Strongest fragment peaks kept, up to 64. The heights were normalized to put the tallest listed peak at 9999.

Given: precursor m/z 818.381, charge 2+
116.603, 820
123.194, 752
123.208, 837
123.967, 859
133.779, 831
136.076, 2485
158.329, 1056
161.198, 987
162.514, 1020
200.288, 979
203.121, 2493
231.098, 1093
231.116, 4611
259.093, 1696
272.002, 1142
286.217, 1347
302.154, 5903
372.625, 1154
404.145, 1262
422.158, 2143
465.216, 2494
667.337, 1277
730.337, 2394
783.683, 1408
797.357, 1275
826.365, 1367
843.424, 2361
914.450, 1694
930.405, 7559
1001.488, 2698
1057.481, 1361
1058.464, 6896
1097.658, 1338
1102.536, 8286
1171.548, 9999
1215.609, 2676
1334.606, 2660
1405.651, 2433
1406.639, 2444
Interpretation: MVAYLQDSALDDER[+10.0083]
Estimated confidence: 0.90
Modifications: a heavy SILAC label on R14 | Intensity explained: 49% | Backbone bonds with an ion: 5 of 13 | Measured neutral mass: 1634.747 Da
Fragment ions: 136.076 immonium Y, 203.121 a2, 231.116 b2, 302.154 b3, 465.216 b4, 930.405 y8, 1058.464 y9, 1171.548 y10, 1334.606 y11, 1405.651 y12

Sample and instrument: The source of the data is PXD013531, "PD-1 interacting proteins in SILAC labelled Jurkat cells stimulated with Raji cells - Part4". Sample: Homo sapiens. Experimental condition: strain: Jurkat T cells with heavy-labelled Raji B cells; material: PD-1-OST affinity-purified complexes from cell lysate; extract: Strep-Tactin affinity purification. Protease used: trypsin. Measurements were performed with Orbitrap Fusion Lumos as the instrument. Where isotope peaks gave a fragment's charge, it was converted to its singly charged m/z.